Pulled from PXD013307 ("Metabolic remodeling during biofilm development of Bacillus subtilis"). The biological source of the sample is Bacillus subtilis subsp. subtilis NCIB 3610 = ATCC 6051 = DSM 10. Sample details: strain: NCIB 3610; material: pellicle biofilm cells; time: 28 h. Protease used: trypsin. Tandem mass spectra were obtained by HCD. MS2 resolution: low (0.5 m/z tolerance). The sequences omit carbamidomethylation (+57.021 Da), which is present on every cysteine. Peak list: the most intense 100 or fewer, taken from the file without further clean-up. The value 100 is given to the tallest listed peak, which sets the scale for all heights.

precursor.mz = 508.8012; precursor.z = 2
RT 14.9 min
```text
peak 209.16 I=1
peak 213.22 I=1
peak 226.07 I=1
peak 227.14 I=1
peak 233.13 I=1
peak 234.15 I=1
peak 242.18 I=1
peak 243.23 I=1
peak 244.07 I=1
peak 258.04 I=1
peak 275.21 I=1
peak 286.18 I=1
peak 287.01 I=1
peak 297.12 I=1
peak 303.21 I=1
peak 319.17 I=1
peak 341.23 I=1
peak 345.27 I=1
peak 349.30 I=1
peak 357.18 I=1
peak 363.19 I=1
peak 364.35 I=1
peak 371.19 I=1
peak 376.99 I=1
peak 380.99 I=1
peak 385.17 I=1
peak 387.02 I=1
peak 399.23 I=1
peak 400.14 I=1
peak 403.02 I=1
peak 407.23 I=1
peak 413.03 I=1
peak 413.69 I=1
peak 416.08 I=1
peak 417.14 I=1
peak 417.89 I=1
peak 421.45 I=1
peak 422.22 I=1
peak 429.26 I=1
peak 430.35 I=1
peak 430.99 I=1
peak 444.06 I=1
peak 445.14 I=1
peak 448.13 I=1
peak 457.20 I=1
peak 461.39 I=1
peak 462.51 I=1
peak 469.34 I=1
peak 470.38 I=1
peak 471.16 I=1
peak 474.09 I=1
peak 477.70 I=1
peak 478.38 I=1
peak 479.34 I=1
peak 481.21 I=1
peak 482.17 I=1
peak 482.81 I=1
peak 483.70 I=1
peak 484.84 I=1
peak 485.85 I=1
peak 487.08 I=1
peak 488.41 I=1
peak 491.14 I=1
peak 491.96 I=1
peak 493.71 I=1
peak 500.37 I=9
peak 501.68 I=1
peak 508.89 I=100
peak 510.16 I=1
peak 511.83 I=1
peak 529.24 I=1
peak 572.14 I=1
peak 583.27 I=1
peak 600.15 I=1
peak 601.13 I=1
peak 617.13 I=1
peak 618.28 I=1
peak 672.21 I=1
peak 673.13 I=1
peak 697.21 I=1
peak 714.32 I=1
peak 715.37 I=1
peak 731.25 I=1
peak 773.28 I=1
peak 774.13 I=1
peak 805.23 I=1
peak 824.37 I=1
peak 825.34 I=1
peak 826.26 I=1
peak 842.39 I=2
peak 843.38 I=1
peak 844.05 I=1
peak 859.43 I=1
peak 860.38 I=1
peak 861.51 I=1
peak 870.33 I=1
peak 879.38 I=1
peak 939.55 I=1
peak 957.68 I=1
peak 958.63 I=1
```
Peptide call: RSTALANKR (confident, 99%)
PTMs: none
Error: -0.8 ppm
Intensity explained: 6%
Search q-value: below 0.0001
Species: Bacillus subtilis
Observed mass: 1015.588 Da
Peak identities:
- b2-H2O, 226.07
- b2, 244.07
- y2-NH3, 286.18
- y3-NH3, 400.14
- b4, 416.08
- b5, 529.24
- b6, 600.15
- y6, 672.21
- y6 M+1, 673.13
- b7, 714.32
- b7 M+1, 715.37
- y7, 773.28
- y7 M+1, 774.13
- b8-NH3, 825.34
- b8-NH3 M+1, 826.26
- b8, 842.39
- b8 M+1, 843.38
- y8, 860.38
- y8 M+1, 861.51